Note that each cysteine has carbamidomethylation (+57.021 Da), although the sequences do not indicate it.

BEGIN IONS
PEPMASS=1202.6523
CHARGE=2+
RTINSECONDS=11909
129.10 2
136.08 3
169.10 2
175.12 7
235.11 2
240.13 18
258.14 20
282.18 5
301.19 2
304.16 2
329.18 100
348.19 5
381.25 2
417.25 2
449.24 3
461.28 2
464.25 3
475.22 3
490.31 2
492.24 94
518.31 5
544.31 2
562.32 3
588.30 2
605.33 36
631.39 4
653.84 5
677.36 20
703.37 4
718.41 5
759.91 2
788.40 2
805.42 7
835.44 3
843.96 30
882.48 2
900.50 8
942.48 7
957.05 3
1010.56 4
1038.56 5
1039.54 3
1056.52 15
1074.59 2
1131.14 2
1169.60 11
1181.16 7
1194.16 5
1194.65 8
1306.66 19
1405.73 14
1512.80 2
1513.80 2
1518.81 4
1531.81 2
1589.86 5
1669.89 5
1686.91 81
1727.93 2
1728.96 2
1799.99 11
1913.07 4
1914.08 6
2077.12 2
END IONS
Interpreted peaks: 136.08 = Y immonium | 169.10 = PA internal | 175.12 = y1 | 235.11 = AY internal | 240.13 = b2-H2O | 258.14 = b2 | 282.18 = LPA internal | 301.19 = a3 | 304.16 = y2 | 329.18 = b3 | 348.19 = LAY internal | 381.25 = PAIV internal | 417.25 = y3 | 461.28 = LAYL internal | 464.25 = a4 | 492.24 = b4 | 518.31 = PAIVH internal | 605.33 = b5 | 631.39 = PAIVHI internal | 653.84 = y10++ | 677.36 = y5 | 703.37 = y11++ | 718.41 = b6 | 759.91 = y12++ | 788.40 = y6-NH3 | 805.42 = y6 | 835.44 = y14-NH3++ | 843.96 = y14++ | 900.50 = y15++ | 942.48 = y7 | 957.05 = y16++ | 1038.56 = y17++ | 1056.52 = y8 | 1169.60 = y9 | 1306.66 = y10 | 1405.73 = y11 | 1518.81 = y12 | 1589.86 = y13 | 1669.89 = y14-NH3 | 1686.91 = y14 | 1799.99 = y15 | 1913.07 = y16 | 1914.08 = y16 M+1
Hits:
1. [Carbamyl]-TLAYLLPAIVHINHQPYLER 0.99
Calculated monoisotopic mass: 2403.3063 Da
Error: -6.8 ppm
Bonds covered: 17 of 19
Precursor neutral mass: 2403.290 Da
Order not fixed by the main ion series: T1-L2, P16-Y17

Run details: The material is from Homo sapiens. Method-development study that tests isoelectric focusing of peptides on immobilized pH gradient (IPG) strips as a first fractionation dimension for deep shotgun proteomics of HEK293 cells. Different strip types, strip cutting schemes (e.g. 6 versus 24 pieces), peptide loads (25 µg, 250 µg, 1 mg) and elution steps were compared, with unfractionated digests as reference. The sample: run type: fraction series; strain: HEK293; material: cells; dose: 250 µg peptide; fraction: 05. The sample was digested using trypsin. Spectra were acquired by HCD fragmentation.